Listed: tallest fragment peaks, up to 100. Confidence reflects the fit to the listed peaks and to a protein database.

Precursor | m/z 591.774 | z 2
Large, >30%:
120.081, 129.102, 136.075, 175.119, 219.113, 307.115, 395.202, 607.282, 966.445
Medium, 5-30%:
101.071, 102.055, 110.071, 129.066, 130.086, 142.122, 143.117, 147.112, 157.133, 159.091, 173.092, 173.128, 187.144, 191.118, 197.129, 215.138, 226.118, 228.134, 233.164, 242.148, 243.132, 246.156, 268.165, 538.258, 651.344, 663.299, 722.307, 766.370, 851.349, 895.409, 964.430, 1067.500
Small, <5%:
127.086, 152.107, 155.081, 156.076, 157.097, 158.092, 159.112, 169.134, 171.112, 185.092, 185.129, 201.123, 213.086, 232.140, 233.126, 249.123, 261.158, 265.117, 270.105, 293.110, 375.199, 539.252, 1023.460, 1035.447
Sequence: FALEDPDYGR (99%)
Explained intensity: 44%
Bond coverage: 7 of 9
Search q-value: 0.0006
Measured neutral mass: 1181.533 Da
Residues whose order the peaks leave open: F1-A2, P6-D7
Peak assignments: {"imm E": 102.055, "imm F": 120.081, "imm Y": 136.075, "int(AL-CO)": 157.133, "y(1)-NH3": 158.092, "y(1)": 175.119, "int(DP-CO)": 185.092, "int(AL)": 185.129, "a(2)": 191.118, "int(DP)": 213.086, "b(2)": 219.113, "y(2)": 232.140, "int(LE)": 243.132, "y(3)": 395.202, "y(5)": 607.282, "y(6)": 722.307, "y(7)": 851.349, "y(8)": 964.430}
Looks chimeric with: LTAEDLYEAR, 2+, precursor 590.79. Ions: b(2) 215.138, y(2) 246.156, y(3) 375.199, y(4) 538.258, y(5) 651.344, y(6) 766.370, y(7) 895.409, y(8) 966.445, y(9) 1067.500

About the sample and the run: The protease used was trypsin. Instrument: Q Exactive; fragmentation: HCD.